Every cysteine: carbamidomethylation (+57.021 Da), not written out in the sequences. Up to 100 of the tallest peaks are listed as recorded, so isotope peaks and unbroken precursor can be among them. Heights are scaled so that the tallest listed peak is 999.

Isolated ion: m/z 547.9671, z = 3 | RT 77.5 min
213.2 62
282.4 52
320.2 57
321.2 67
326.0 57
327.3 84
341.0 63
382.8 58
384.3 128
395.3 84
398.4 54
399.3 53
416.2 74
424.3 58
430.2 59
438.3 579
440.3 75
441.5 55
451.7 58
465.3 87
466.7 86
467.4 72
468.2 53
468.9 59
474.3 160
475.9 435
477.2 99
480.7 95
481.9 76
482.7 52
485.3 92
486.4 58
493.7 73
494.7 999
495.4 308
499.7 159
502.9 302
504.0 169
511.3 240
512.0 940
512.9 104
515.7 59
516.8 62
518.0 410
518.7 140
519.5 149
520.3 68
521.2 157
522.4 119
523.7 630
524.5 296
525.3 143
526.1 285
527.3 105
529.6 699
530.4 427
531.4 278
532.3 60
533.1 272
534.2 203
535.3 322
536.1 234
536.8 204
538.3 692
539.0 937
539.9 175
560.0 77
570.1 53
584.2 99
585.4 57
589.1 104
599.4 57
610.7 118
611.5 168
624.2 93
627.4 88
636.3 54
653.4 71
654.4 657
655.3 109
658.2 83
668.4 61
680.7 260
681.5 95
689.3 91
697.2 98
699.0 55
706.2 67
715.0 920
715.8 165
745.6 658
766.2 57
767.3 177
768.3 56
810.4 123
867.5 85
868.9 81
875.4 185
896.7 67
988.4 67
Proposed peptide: NVHLAPGWLMQLEK[Label:13C(6)]
Reliability: almost certain
Modified residues: a heavy SILAC label on K14
Chemical formula: C69[13C]6H118N20O19S
Monoisotopic mass: 1640.8804 Da
Bonds covered: 8 of 13
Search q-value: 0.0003
Source protein: Cytoplasmic dynein 1 heavy chain 1 (Dync1h1, Q9JHU4)
Protein positions: 4096-4109
Neutral mass: 1640.879 Da
Peak annotations:
* 384.3 = y6++
* 395.3 = y3
* 438.3 = b8++
* 477.2 = y7++ or y12+++
* 494.7 = b9++
* 535.3 = b5
* 624.2 = b11++
* 636.3 = y5-H2O
* 654.4 = y5
* 655.3 = y5 iso1
* 680.7 = b12++
* 689.3 = b7
* 715.0 = y12++
* 745.6 = b13++
* 767.3 = y6
* 768.3 = y6 iso1
* 875.4 = b8

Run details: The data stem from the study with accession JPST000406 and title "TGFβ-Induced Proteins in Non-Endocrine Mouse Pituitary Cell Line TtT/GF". Organism(s): Mus musculus. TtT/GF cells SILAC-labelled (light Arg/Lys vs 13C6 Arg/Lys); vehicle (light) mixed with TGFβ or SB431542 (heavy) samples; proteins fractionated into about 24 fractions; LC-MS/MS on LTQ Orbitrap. Sample conditions: strain: TtT/GF; material: cultured cells; silac mix: vehicle (light) and SB431542 TGFβ receptor I inhibitor (heavy); fraction: fraction 12. Protease: trypsin. Spectra from LTQ Orbitrap. Fragment m/z values are accurate only to about 0.5.